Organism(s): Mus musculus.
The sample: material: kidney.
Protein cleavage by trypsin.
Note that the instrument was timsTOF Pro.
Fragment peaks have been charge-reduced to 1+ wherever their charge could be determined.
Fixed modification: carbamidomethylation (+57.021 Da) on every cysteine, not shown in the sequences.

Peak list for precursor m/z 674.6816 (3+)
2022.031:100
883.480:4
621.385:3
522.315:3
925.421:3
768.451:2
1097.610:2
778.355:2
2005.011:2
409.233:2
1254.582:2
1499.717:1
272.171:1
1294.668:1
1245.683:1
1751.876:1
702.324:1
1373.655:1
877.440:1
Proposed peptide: MERPYTFK[hydroxyisobutyryl]DFVLHPR [probable, 90%]
Elemental formula: C94H140N24O24S
Monoisotopic mass: 2021.0193 Da
Intensity explained: 92%
Protein match: E3 ubiquitin-protein ligase NEDD4 (Nedd4, P46935)
Position in protein: 179-193
Precursor neutral mass: 2021.023 Da
Order taken from the database: M1-T6, P14-R15
Matched peaks:
y_2 272.17
y_3 409.23
y_4 522.32
y_5 621.39
y_6 768.45
b_6 778.36
y_7 883.48
b_7 925.42
y_8 1097.61
b_9 1254.58
prec 2022.03